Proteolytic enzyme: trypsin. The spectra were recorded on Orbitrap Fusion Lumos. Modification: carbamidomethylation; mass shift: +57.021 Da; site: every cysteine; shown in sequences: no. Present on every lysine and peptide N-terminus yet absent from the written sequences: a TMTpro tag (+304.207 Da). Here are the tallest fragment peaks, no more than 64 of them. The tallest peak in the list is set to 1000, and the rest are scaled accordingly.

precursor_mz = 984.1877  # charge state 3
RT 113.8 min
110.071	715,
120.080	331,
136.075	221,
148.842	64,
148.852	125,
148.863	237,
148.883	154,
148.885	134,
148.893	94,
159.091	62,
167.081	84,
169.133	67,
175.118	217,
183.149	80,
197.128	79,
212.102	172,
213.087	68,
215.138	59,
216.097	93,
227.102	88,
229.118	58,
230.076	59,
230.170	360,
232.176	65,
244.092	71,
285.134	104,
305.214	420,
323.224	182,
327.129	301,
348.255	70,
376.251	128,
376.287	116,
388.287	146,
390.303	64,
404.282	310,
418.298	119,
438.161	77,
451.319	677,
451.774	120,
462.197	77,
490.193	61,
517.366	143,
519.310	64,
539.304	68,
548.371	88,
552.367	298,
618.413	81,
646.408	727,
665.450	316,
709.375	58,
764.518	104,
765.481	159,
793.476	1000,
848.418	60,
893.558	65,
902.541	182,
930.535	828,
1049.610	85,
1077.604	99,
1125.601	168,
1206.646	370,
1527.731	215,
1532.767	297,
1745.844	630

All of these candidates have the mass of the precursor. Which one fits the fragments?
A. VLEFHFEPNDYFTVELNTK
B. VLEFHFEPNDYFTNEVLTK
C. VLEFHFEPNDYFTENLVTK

B, that is, VLEFHFEPNDYFTNEVLTK.

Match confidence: 0.99
Ion assignments:
110.071  imm. H
120.080  imm. F
136.075  imm. Y
197.128  internal LT-H2O
212.102  internal PN
215.138  internal LT
216.097  internal TN
227.102  internal EP
229.118  internal EV
230.076  internal ND
244.092  internal NE
285.134  internal FH
305.214  whole tag
327.129  internal PND
376.287  a1
404.282  b1
451.319  y1
490.193  internal PNDY
517.366  b2
539.304  b6(2+)
552.367  y2
618.413  a3
646.408  b3
665.450  y3
709.375  b9(2+)
764.518  y4
765.481  a4
793.476  b4
848.418  b11(2+)
893.558  y5
902.541  a5
930.535  b5
1049.610  a6
1077.604  b6
1206.646  b7
1532.767  b10